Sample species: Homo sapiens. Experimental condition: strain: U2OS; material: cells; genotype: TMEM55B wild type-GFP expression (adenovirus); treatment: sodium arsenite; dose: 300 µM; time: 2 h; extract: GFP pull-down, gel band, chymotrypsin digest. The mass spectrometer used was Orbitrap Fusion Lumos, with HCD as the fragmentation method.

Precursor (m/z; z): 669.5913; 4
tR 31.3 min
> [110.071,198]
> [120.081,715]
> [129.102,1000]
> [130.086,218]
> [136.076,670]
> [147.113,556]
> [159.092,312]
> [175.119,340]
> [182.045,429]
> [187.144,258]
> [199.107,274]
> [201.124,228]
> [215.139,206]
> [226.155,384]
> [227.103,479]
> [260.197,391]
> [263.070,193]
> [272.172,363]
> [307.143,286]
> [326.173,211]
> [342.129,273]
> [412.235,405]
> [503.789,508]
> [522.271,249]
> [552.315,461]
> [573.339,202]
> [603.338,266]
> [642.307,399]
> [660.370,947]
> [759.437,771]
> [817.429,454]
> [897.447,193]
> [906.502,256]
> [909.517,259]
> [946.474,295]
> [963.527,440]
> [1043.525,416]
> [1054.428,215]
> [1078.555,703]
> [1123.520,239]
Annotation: 147.113 -> y1 | 260.197 -> y2 | 603.338 -> y5 | 817.429 -> y7 | 946.474 -> y8 | 1043.525 -> y9 | 522.271 -> y9^2 | 226.155 -> b2 | 412.235 -> b3 | 129.102 -> y1-H2O | 130.086 -> y1-NH3 | 326.173 -> PEV internal | 342.129 -> PED internal | 159.092 -> W immonium
Candidate sequences: {"PKWPPEDEISKPEVPEDVDLDLK": "90%"}
PTMs: none
Molecular formula: C121H187N27O41
Calculated mass: 2674.3378 Da
Matched intensity: 35%
Backbone bonds with an ion: 8 of 22
From protein: LIM domain and actin-binding protein 1 (LIMA1, Q9UHB6)
Position in protein: 554-576